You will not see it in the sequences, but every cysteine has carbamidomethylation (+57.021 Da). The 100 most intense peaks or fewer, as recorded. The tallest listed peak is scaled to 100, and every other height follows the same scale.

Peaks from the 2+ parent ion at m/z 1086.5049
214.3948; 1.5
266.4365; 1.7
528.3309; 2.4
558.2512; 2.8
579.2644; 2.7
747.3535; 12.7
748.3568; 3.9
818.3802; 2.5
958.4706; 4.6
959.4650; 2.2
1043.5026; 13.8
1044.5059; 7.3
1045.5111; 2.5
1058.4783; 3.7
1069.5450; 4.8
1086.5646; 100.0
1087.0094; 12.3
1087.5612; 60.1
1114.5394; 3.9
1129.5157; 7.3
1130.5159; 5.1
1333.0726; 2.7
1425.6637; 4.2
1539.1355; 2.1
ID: KGEGDAATEQAAPQAPASSEEK (very likely, 90%)
PTMs: none; Formula: C88H142N26O38; Explained intensity: 26%; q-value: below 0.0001
Peak assignments:
558.2512	b(6)
579.2644	y(5)
747.3535	y(7)
748.3568	y(7) isotope
1043.5026	y(10)
1044.5059	y(10) isotope
1045.5111	y(10) 2nd isotope
1058.4783	b(11)
1114.5394	y(11)
1129.5157	b(12)
1130.5159	b(12) isotope
1425.6637	b(15)

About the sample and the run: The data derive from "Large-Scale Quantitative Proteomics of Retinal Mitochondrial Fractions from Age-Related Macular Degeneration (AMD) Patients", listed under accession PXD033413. The sample was obtained from Homo sapiens. Proteins were digested with trypsin. The mass spectrometer used for acquisition was Orbitrap Fusion Lumos.